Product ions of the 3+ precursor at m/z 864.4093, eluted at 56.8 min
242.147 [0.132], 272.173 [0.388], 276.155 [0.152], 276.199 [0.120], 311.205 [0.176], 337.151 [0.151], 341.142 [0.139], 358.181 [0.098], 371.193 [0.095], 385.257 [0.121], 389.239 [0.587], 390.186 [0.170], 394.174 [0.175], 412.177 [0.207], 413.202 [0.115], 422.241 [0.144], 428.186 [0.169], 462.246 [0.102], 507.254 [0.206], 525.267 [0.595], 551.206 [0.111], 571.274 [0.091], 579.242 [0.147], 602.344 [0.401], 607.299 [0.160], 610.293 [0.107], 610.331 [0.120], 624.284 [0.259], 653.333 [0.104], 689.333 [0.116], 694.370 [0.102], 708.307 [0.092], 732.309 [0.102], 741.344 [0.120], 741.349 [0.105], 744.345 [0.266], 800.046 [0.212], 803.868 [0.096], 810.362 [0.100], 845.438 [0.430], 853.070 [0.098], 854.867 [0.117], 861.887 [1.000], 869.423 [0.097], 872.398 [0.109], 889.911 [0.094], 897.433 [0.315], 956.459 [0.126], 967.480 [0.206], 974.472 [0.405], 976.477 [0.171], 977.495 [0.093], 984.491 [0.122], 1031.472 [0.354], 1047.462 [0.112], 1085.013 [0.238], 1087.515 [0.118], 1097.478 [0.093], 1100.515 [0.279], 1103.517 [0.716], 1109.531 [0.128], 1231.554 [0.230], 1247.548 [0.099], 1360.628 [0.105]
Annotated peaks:
m/z 1103.517: y(9)
m/z 389.239: y(3)
m/z 845.438: y(7)
m/z 974.472: y(8)
m/z 602.344: y(5)
m/z 1100.515: b(10)
m/z 624.284: b(11)++
m/z 1231.554: y(10)
m/z 967.480: b(9)-H2O
m/z 428.186: b(8)-NH3++
m/z 607.299: y(10)-H2O++
m/z 276.155: y(2)
m/z 341.142: b(4)-H2O
m/z 956.459: y(8)-H2O
m/z 610.331: b(6)-H2O
m/z 872.398: b(8)
m/z 1360.628: b(12)
m/z 1247.548: b(11)
m/z 803.868: y(13)++
m/z 371.193: int LQE
Peptide matches:
1. EASALRDELDM(ox)LQEENENVLEK [0.99]
Modifications: oxidation on M11
Elemental formula: C106H175N29O44S
Monoisotopic mass: 2590.2068 Da
Share of listed intensity explained: 38%
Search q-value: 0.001
Measured neutral mass: 2590.206 Da
Order taken from the database: E1-E8, N16-E17, N18-V19, E21-K22

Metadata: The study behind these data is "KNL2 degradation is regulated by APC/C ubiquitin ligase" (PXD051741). Species of origin: Arabidopsis thaliana. Protein cleavage by trypsin. Source instrument: maXis.